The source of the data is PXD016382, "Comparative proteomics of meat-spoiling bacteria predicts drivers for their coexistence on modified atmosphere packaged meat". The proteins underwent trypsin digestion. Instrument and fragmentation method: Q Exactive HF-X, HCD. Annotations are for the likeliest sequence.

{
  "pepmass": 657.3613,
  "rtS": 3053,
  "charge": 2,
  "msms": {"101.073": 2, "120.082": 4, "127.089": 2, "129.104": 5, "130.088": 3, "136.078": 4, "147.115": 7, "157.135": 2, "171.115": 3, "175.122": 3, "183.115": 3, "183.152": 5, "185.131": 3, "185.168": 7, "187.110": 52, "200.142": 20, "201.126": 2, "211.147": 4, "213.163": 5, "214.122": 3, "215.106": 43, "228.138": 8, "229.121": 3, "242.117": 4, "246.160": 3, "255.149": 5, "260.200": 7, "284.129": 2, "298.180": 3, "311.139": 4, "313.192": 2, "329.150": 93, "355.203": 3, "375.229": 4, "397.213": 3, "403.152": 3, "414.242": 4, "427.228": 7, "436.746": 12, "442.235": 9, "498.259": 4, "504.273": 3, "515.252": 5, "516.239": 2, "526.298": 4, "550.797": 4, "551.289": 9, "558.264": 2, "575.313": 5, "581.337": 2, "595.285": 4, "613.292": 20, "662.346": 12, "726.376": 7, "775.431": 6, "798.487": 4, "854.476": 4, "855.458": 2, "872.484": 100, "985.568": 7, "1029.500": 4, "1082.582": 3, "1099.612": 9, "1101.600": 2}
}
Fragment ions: 147.115 is y1+, 260.200 is y2+, 375.229 is y3+, 504.273 is y4+, 575.313 is y5+, 662.346 is y6+, 775.431 is y7+, 872.484 is y8+, 436.746 is y8++, 985.568 is y9+, 1099.612 is y10+, 215.106 is b2+, 329.150 is b3+, 442.235 is b4+, 129.104 is y1-H2O+, 130.088 is y1-NH3+, 854.476 is y8-H2O+, 855.458 is y8-NH3+, 1082.582 is y10-NH3+, 311.139 is b3-H2O+, 187.110 is a2+, 414.242 is a4+, 183.115 is internal-LS-H2O, 183.152 is internal-LP-CO, 200.142 is internal-NL-CO, 201.126 is internal-LS, 211.147 is internal-LP, 214.122 is internal-VN, 228.138 is internal-NL, 229.121 is internal-DI, 298.180 is internal-PLS, 403.152 is internal-SAED, 498.259 is internal-PLSAE, 613.292 is internal-PLSAED
Assignment: DVNLPLSAEDIK
Match confidence: almost certain, 99%
PTMs: none | Formula: C57H96N14O21 | Calculated mass: 1312.6874 Da | Explained intensity: 80% | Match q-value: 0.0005 | Source protein: Peptide deformylase (defB, A0A1D2K9P2) | Position in protein: 21-32 | Taxon: Brochothrix thermosphacta | Observed mass: 1312.708 Da